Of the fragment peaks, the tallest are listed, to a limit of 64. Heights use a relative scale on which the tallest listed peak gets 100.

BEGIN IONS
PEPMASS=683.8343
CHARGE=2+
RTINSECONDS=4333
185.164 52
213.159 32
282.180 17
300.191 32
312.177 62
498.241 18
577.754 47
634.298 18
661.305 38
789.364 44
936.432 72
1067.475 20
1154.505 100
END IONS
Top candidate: VLSMFQYADHR [0.99]
Modified residues: none; Monoisotopic mass: 1365.6500 Da; Mass error: +3.0 ppm; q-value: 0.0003; Observed mass: 1365.654 Da; Residues whose order the peaks leave open: A8-D9, H10-R11
Annotation: a2 185.16 | b2 213.16 | b3-H2O 282.18 | b3 300.19 | y2 312.18 | y4 498.24 | y9^2+ 577.75 | y10^2+ 634.30 | y5 661.31 | y6 789.36 | y7 936.43 | y8 1067.48 | y9 1154.51

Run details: Digestion was done with trypsin. Spectrometer: LTQ Orbitrap Elite.